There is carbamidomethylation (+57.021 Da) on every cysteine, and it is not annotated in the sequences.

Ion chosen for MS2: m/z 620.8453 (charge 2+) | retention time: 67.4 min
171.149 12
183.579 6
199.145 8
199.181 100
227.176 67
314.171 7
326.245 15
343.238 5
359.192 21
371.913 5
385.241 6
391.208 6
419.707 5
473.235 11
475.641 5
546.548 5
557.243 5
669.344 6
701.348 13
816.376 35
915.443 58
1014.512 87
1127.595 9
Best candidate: IIVVDVENPDK, probability 99%
Modifications: none; Error: +4.0 ppm; Intensity explained: 89%; Protein's organism: Hypsibius exemplaris; Order taken from the database: V6-E7, P9-K11
Fragment matches:
ion	m/z
internal VV-CO	171.149
internal VV	199.145
a2	199.181
b2	227.176
internal VVD	314.171
b3	326.245
y3	359.192
y4	473.235
y6	701.348
y7	816.376
y8	915.443
y9	1014.512
y10	1127.595

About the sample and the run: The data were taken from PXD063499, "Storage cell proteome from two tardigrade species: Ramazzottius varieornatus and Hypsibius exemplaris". Organisms in this study: Ramazzottius varieornatus and Hypsibius exemplaris. The sample: material: storage cells; treatment: starved 48 h. Cleaved with trypsin. The instrument was Orbitrap Exploris 480, and the fragmentation method was HCD.